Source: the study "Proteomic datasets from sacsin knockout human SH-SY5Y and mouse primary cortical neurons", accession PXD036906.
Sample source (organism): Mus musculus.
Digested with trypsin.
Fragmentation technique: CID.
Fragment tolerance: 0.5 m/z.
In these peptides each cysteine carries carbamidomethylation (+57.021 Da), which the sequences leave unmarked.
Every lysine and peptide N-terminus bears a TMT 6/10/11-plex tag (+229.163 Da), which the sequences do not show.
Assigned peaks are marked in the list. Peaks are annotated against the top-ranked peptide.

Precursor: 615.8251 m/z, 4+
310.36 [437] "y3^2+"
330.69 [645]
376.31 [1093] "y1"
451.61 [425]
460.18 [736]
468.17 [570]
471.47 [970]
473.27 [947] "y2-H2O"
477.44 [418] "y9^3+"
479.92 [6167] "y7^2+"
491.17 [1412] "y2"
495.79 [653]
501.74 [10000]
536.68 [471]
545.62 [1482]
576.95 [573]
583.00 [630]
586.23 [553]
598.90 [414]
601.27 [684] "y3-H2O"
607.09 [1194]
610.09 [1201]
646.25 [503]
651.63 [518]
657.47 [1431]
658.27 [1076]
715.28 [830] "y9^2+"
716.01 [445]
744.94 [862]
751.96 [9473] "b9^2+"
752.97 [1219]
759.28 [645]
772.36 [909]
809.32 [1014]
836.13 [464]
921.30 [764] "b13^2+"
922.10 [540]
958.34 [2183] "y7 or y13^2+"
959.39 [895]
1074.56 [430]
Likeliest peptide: DEALDEENKPGGQQDK
Match probability: 0.90
Molecular formula: C95[13C]12H173N24[15N]3O38; Calculated monoisotopic mass: 2459.2748 Da; Error: -1.4 ppm; Intensity explained: 44%; Bond coverage: 5 of 15; Protein match: Microtubule-associated protein 1A (Map1a, Q9QYR6); Measured neutral mass: 2459.271 Da; Order not fixed by the main ion series: D1-E7, N8-K9, P10-Q13